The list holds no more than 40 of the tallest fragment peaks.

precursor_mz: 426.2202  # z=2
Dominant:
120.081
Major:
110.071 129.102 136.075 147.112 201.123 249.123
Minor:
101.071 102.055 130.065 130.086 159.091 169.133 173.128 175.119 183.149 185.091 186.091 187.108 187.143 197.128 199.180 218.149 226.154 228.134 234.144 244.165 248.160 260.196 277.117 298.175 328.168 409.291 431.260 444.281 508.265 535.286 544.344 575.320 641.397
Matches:
#1 FEMPVTK (near certain, 98%)
Chemical formula: C39H62N8O11S
Bond coverage: 4 of 6
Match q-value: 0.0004
Protein: Nuclear pore complex protein Nup98-Nup96 (Nup98-96, Q9VCH5)
Taxon: Drosophila melanogaster
Measured neutral mass: 850.426 Da
Order not fixed by the main ion series: F1-E2, P4-V5
Annotated peaks: y1 147.112, y2 248.160, y4 444.281, y5 575.320, b2 277.117, y1-H2O 129.102, y1-NH3 130.086, a2 249.123, internal PVT 298.175, internal MPV 328.168, Imm-E 102.055, Imm-F 120.081

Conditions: The sample was sourced from Drosophila melanogaster. Cleavage enzyme: trypsin. Instrument used: Q Exactive. Fragmentation used: HCD.